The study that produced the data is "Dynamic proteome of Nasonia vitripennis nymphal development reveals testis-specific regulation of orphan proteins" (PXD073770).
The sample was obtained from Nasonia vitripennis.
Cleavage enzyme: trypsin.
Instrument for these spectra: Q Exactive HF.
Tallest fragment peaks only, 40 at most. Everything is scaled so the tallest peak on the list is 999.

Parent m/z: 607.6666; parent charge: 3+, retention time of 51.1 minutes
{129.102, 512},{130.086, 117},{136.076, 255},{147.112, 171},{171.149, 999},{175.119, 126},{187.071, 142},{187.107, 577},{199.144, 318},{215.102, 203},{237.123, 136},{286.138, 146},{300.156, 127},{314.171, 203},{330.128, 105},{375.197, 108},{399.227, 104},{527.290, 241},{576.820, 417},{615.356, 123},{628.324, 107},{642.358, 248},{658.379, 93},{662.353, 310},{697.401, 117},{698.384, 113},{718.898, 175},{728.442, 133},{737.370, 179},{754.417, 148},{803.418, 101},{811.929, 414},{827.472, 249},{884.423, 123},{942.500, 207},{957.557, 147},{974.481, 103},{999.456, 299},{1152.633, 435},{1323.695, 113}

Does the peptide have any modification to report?
No, none.

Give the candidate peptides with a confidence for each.
VVDALGNPIDGKGPLNNK (prob. 99%)

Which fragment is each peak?
147.11 y1 +K | 375.20 y3 +NN | 642.36 y6 +GPL | 827.47 y8 +GK | 942.50 y9 +D | 1152.63 y11 +PI | 576.82 y11++ | 1323.70 y13 +GN | 662.35 y13++ | 718.90 y14++ +L | 754.42 y15++ +A | 811.93 y16++ +D | 199.14 b2 +VV | 314.17 b3 +D | 129.10 y1-H2O | 130.09 y1-NH3 | 803.42 y16-NH3++ | 171.15 a2 | 187.07 internal DA | 187.11 internal VD-CO | 215.10 internal VD | 286.14 internal VDA | 300.16 internal DAL

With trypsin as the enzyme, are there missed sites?
1 (after K12).

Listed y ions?
y1, y3, y6, y8, y9, y11, y13, y14, y15 and y16.

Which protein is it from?
ATP synthase subunit alpha (100118763, A0A7M6UW39), residues 143 to 160.